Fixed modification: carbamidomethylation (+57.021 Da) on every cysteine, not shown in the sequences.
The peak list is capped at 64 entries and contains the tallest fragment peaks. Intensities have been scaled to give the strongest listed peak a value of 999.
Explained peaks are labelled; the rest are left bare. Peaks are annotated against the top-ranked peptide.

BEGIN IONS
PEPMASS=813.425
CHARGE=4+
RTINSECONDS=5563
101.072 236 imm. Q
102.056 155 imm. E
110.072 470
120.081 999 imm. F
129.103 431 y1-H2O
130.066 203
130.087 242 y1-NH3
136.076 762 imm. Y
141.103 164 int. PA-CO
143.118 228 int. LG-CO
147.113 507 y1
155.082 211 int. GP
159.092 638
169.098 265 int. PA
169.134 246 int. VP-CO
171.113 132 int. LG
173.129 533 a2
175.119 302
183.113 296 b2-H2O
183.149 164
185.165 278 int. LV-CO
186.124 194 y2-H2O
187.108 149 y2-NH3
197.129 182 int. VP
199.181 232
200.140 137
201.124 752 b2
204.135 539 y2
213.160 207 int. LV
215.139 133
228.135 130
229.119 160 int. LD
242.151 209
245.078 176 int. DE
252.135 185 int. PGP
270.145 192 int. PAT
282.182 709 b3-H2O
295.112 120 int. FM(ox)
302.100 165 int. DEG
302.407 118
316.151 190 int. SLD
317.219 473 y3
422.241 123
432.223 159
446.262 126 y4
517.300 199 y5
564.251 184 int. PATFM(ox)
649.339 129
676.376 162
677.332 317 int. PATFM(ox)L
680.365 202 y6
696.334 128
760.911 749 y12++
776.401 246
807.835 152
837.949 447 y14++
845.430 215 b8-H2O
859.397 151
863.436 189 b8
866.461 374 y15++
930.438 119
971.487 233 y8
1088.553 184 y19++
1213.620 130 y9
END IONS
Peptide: LSVPATFM(ox)LVSLDEGPGPPIK(gg)YQYAELGK 99%
Mods: oxidation on M8 and a diglycine remnant of ubiquitin on K21
Molecular formula: C149H232N34O45S
Share of listed intensity explained: 77%
Bond coverage: 14 of 28
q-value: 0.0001
Source protein: Ubiquitin carboxyl-terminal hydrolase 9X (USP9X, Q93008)
Precursor neutral mass: 3249.671 Da
Order not fixed by the main ion series: L1-S2, V3-M8, L9-V10, S11-E14, P16-G17, P18-I20, Y22-Q23

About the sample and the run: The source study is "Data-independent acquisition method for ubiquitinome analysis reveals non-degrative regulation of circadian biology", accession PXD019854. Biological source: Homo sapiens. Sample conditions: strain: U2OS; material: cells; treatment: MG132 (proteasome inhibitor); dose: 10 µM; time: 4 h; medium: DMEM with 10% fetal bovine serum; extract: diGly (K-ε-GG) antibody enrichment; fraction: pool P1. The protease here was trypsin. The fragmentation method was HCD, and the measurements were made on Q Exactive.